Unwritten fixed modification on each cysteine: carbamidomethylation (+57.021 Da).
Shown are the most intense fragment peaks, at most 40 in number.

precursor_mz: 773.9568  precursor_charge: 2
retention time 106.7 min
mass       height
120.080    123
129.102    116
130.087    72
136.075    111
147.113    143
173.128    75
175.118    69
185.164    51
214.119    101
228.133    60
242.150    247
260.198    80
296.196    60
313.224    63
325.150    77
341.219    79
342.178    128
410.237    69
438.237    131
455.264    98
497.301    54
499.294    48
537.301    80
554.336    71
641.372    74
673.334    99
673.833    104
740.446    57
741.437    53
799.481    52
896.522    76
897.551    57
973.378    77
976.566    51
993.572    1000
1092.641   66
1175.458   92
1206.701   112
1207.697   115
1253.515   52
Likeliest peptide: GALVNVPPPFLGLPR (confident, 99%)
PTMs: none; Precursor mass error: -2.6 ppm; Bond coverage: 7 of 14; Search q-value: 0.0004; Measured neutral mass: 1545.899 Da; Stretches of unproven order: G1-L3, P9-P14
Assignments:
120.080 imm(F)
175.118 y1
214.119 int VN
242.150 b3
313.224 a4
341.219 b4
410.237 int VNVP
438.237 b5-NH3
455.264 b5
497.301 y9++
537.301 b6-NH3
554.336 b6
799.481 y7
896.522 y8
976.566 y9-NH3
993.572 y9
1092.641 y10
1206.701 y11
1207.697 y11 M+1

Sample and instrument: The origin of the sample is Rattus norvegicus. The sample was digested using trypsin. Source instrument: Q Exactive.